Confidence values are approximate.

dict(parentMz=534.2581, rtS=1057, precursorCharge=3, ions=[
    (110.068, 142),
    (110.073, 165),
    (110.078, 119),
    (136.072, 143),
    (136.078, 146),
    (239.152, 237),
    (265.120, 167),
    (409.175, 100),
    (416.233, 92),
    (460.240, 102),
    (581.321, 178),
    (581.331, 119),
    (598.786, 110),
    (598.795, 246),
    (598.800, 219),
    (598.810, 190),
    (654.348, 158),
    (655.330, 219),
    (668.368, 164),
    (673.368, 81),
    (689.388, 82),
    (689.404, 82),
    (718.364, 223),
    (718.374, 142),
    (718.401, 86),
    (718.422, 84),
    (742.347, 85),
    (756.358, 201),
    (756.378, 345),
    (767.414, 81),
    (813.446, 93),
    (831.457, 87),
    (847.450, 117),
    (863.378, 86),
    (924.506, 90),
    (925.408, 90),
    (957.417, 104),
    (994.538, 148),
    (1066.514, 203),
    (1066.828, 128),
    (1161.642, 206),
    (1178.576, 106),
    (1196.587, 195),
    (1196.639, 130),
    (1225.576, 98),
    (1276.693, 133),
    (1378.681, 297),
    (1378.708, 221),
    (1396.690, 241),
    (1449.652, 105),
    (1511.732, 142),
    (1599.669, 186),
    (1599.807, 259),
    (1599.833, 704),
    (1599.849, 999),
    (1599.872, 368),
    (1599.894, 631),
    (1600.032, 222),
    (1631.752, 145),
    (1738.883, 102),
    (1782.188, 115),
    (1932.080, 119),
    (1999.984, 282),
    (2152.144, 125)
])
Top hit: NPRVNHLYSDLSDA (high)
Formula: C68H105N21O24
Mass error: -7.3 ppm
Share of listed intensity explained: 23%
Bonds covered: 8 of 13
Source protein: Plastin-2 (LCP1, P13796)
Position in protein: 410-423
Protein's organism: Homo sapiens
Measured neutral mass: 1599.752 Da
Peak assignments:
b5 581.321
b6 718.374
b7 831.457
b7²⁺ 416.233
b8 994.538
b10 1196.587
b10²⁺ 598.795
b11²⁺ 655.330
b12 1396.690
b13 1511.732
b13²⁺ 756.358
b7-H2O 813.446
b10-H2O 1178.576
b12-H2O 1378.681
imm. H 110.073
imm. Y 136.078

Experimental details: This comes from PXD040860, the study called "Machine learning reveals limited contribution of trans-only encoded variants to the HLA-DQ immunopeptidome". Material from Homo sapiens was analysed. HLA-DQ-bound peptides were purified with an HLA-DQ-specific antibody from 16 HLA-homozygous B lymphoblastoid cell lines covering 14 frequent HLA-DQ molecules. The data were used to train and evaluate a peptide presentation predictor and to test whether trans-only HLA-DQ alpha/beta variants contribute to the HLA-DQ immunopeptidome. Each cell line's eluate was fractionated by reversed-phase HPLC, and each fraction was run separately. Sample conditions: run type: fraction series; strain: IHW09043; material: HLA-homozygous B lymphoblastoid cells; medium: RPMI with 15% fetal bovine serum and sodium pyruvate; extract: HLA-DQ-bound peptides (SPVL3 antibody affinity eluate); fraction: RP-HPLC fraction 20. Undigested sample; no protease applied. Mass spectrometer: TripleTOF 5600.